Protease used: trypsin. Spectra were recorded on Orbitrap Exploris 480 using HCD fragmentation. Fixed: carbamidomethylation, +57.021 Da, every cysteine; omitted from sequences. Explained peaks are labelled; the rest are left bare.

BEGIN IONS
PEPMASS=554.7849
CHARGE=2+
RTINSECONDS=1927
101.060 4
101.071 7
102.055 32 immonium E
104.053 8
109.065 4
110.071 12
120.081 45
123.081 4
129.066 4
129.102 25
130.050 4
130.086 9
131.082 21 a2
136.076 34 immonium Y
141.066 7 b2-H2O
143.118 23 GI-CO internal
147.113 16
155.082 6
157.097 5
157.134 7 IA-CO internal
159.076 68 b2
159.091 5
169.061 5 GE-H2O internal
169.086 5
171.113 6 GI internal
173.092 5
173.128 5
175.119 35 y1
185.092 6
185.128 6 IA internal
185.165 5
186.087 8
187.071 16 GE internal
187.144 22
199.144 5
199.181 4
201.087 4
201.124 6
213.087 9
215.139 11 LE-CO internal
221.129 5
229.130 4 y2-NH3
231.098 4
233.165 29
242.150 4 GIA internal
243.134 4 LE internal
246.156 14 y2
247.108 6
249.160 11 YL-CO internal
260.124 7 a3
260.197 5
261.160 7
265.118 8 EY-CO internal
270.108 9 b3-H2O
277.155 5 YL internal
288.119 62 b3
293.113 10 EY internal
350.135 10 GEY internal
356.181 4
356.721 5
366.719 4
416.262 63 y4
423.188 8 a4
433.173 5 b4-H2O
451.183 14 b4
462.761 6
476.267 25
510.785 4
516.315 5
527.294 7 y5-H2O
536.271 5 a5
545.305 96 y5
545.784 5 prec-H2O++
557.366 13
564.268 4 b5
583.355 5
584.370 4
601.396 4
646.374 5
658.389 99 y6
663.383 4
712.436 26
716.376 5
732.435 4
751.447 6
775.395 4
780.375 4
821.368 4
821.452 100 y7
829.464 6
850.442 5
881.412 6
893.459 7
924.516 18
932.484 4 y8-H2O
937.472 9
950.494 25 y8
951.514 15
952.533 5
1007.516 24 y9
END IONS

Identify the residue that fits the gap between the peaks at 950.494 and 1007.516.
Subtraction gives 57.022, which matches the residue mass of glycine (G) (57.021).

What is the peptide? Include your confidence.
TGEYLEGIAR
Match confidence: confident, 99%